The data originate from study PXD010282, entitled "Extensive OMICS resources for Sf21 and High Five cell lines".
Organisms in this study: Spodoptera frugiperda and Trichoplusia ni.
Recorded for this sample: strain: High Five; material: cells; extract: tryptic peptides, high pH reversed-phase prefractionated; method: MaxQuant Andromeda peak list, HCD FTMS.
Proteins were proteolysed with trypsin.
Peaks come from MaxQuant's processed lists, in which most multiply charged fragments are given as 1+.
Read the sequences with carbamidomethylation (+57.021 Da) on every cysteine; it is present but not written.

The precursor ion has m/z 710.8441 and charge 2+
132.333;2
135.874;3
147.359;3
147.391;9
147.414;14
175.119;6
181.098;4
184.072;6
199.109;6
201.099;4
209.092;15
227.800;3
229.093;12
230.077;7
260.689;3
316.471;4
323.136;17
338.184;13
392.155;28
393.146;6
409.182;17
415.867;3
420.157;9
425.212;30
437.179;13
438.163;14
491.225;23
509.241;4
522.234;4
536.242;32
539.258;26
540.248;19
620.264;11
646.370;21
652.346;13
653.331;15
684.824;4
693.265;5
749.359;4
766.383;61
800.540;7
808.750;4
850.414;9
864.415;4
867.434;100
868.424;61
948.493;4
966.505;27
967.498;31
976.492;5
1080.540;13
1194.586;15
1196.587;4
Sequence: EPNNVTNLNSYR (99%)
Mods: none; Formula: C59H93N19O22; Monoisotopic mass: 1419.6743 Da; Intensity explained: 57%; Backbone bonds with an ion: 10 of 11; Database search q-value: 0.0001
What each peak is: 175.119 -> y1+, 199.109 -> a2+, 201.099 -> int. NN-CO, 209.092 -> b2-H2O+, 229.093 -> int. NN, 323.136 -> b3-H2O+, 338.184 -> y2+, 425.212 -> y3+, 437.179 -> b4-H2O+, 438.163 -> b4-NH3+, 522.234 -> y4-NH3+, 536.242 -> b5-H2O+, 539.258 -> y4+, 652.346 -> y5+, 749.359 -> y6-NH3+, 766.383 -> y6+, 850.414 -> y7-NH3+, 864.415 -> b8-H2O+, 867.434 -> y7+, 948.493 -> y8-H2O+, 966.505 -> y8+, 1080.540 -> y9+, 1194.586 -> y10+